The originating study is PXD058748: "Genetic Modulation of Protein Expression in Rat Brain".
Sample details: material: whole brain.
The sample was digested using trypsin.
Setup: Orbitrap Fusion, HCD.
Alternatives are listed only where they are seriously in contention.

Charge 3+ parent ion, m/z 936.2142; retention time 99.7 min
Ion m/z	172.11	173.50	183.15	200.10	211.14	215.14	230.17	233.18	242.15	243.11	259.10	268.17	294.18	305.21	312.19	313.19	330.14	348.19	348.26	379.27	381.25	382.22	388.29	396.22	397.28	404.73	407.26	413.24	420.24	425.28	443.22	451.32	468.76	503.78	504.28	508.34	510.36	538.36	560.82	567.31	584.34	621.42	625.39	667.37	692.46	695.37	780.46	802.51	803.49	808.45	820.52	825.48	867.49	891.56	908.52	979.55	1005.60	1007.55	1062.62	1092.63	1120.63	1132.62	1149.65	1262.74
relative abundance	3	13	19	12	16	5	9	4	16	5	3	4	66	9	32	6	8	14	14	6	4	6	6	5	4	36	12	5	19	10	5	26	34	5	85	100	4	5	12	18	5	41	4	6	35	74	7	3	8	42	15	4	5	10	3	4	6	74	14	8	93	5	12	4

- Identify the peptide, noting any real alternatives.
  (tmtpro)-DFQLQALPLTLLSGNAQALGK(tmtpro)
How sure: 0.99

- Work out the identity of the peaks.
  {"451.32": "y1", "508.34": "y2", "621.42": "y3", "692.46": "y4", "820.52": "y5", "891.56": "y6", "1005.60": "y7", "1062.62": "y8", "1149.65": "y9", "1262.74": "y10", "420.24": "b1", "567.31": "b2", "695.37": "b3", "808.45": "b4", "1007.55": "b6", "1120.63": "b7", "803.49": "y5-NH3", "1132.62": "y9-NH3", "667.37": "a3", "780.46": "a4", "979.55": "a6", "1092.63": "a7", "172.11": "int QA-CO", "183.15": "int LP-CO", "200.10": "int QA", "211.14": "int LP", "215.14": "int LT", "242.15": "int QL", "243.11": "int GNA", "259.10": "int SGN", "294.18": "int PLT-H2O", "312.19": "int PLT", "313.19": "int LQA", "330.14": "int SGNA", "425.28": "int LPLT", "538.36": "int PLTLL", "625.39": "int PLTLLS", "305.21": "tag ion"}

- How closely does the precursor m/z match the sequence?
  -1.5 ppm, based on a calculated m/z of 936.2156.

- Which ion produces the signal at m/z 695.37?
  For m/z 695.37, the assignment is b3: the first 3 residues (DFQ), charge 1+.

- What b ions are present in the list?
  b1, b2, b3, b4, b6 and b7.